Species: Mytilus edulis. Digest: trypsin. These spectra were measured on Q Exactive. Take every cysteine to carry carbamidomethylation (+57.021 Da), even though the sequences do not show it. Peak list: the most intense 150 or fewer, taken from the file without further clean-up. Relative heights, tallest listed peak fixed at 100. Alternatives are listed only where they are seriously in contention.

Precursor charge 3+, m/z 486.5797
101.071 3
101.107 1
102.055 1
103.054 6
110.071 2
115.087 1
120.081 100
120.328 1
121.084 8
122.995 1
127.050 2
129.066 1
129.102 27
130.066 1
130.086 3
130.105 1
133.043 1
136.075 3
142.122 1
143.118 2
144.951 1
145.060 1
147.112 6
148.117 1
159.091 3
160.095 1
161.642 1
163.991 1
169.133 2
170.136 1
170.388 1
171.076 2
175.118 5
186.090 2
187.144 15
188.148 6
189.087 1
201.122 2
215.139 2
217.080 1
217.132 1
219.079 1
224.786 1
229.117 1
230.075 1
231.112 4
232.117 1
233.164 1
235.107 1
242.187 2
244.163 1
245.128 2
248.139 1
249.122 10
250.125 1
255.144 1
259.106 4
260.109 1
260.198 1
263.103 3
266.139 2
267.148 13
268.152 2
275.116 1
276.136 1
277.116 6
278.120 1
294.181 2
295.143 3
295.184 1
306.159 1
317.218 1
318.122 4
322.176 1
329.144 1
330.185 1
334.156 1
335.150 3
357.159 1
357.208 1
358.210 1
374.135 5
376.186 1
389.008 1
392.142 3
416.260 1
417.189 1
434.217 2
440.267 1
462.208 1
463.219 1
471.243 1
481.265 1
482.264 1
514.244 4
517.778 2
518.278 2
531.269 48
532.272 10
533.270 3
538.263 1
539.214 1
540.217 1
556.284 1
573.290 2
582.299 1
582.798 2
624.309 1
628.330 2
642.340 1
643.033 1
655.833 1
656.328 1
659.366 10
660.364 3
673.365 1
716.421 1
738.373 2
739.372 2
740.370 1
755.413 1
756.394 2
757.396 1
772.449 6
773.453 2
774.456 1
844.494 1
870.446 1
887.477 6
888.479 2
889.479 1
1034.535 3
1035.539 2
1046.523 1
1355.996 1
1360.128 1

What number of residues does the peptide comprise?
Length: 11 residues.

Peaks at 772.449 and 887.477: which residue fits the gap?
A gap of 115.028 fits aspartate (D), residue mass 115.027.

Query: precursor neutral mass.
1456.717 Da = 3 × (m/z − 1.00728).

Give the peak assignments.
y1 175.118, y2 335.150, y3 434.217, y4 531.269, y4^2 266.139, y5 659.366, y5^2 330.185, y6 772.449, y7 887.477, y8 1034.535, y8^2 517.778, y9^2 582.299, y10^2 655.833, b2 295.143, y2-17 318.122, y3-17 417.189, y4-17 514.244, y5-17 642.340, y6-17 755.413, y7-17 870.446, y9-18^2 573.290, a2 267.148, int(DL-28) 201.122, int(DL) 229.117, int(FD-28) 235.107, int(LK) 242.187, int(FE-28) 249.122, int(FE-18) 259.106, int(FD) 263.103, int(FE) 277.116, int(PVC) 357.159, int(EFD-18) 374.135, int(FDL) 376.186, int(EFD) 392.142, int(FEFD) 539.214, K immonium 101.107, E immonium 102.055, F immonium 120.081, C(cam) immonium 133.043, F immonium iso1 121.084, int(FE-28) iso1 250.125, int(FE-18) iso1 260.109, a2 iso1 268.152, int(FE) iso1 278.120, y8^2 iso1 518.278, y4 iso1 532.272, y4 iso2 533.270, int(FEFD) iso1 540.217, y10^2 iso1 656.328, y5 iso1 660.364, y6 iso1 773.453, y6 iso2 774.456, y7 iso1 888.479, y7 iso2 889.479, y8 iso1 1035.539

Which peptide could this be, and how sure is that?
FFEFDLKPVCR (confidence 0.99)

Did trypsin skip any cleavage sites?
None were missed.

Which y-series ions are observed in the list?
y1, y2, y3, y4, y5, y6, y7, y8, y9 and y10.

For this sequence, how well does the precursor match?
The calculated m/z is 486.5797, so the error is 0.0 ppm.

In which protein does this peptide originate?
LIM domain-containing protein (MEDL_47921, A0A8S3TPM9), residues 351 to 361.